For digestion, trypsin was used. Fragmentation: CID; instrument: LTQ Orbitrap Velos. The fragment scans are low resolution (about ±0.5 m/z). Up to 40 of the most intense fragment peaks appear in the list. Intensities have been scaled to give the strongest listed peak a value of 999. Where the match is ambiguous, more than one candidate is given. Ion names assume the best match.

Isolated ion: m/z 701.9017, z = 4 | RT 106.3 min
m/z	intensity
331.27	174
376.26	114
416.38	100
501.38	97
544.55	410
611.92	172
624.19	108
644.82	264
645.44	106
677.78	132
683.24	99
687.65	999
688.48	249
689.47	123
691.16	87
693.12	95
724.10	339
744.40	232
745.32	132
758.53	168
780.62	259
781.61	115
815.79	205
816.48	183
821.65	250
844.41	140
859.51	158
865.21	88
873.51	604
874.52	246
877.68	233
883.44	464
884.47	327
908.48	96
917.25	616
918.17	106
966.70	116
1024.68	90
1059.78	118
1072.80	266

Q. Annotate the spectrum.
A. 331.27: y3++ +EK(tmt)R, 624.19: y6++ +LK(tmt)D, 724.10: y8++ +AE, 816.48: y10++ +AL, 544.55: y10+++, 917.25: y12++ +SD, 611.92: y12+++, 966.70: y13++ +V, 683.24: y14+++ +D, 821.65: y18+++, 501.38: b3+ +(tmt)-LTG, 687.65: b4+ +W, 758.53: b5+ +A, 1072.80: b16++, 877.68: b18+++ +EK(tmt), 416.38: a2+, 873.51: b6+ or y11++, 1059.78: y15++ or b8+, 688.48: b4+ M+1

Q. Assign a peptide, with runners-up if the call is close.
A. (tmt)-LTGWADVSDALAELK(tmt)DEK(tmt)R
Estimated probability: 98%

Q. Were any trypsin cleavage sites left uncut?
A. Total missed: 2 (after K15 and K18).

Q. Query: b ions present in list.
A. b3, b4, b5, b16 and b18.

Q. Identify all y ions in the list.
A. y3, y6, y8, y10, y12, y13, y14 and y18.

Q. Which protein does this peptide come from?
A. Solute carrier family 2, facilitated glucose transporter member 4 (Slc2a4, P14142), residues 247 to 265.